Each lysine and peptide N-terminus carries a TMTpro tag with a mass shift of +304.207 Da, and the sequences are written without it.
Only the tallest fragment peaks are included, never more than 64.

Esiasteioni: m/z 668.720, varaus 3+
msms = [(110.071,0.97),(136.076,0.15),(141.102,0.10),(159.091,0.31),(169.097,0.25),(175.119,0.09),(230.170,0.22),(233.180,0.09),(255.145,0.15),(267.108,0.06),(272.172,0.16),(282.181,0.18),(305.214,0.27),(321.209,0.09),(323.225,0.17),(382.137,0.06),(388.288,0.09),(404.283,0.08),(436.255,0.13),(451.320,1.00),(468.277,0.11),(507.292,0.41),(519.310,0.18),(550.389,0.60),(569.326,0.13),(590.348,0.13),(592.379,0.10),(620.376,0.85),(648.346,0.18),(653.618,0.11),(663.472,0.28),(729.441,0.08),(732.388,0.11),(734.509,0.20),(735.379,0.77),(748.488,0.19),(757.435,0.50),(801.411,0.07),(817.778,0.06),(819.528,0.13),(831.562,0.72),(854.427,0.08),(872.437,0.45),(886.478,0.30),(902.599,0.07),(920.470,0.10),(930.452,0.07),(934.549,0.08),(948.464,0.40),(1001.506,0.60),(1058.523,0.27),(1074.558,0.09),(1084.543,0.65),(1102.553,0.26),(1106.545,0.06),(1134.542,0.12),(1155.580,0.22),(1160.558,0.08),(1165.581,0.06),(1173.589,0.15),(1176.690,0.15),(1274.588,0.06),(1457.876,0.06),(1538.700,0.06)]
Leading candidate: MALHEDTAPALVK, 99%
PTMs: only the fixed ones
Elemental formula: C77[13C]14H152N18[15N]4O25S
Theoretical neutral mass: 2003.1371 Da
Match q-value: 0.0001
Protein: SH3 domain-containing protein 21 (Sh3d21, Q7TSG5)
Protein's organism: Mus musculus
Precursor neutral mass: 2003.138 Da
Residues whose order the peaks leave open: none
Fragment ions: 451.320: y1 | 110.071: H immonium | 620.376: b3 | 831.562: y5 | 1084.543: b7-H2O | 550.389: y2 | 1001.506: b6 | 757.435: b4 | 507.292: b2 | 886.478: b5 | 663.472: y3 | 305.214: whole tag | 1102.553: b7 | 169.097: int(AP) | 1155.580: b8-H2O | 734.509: y4 | 282.181: int(PAL) | 1173.589: b8 | 436.255: b1 | 141.102: int(AP-CO) | 592.379: a3 | 1074.558: a7 | 729.441: a4 | 902.599: y6 | 382.137: int(HED) | 267.108: int(HE)

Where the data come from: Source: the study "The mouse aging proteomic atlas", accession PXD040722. Source organism: Mus musculus. Sample details: strain: C57BL/6J; genotype: wild type; mixed in run: ages 6, 15, 24 and 30 months. The enzyme used for digestion was trypsin. Analysis was carried out on Orbitrap Fusion Lumos.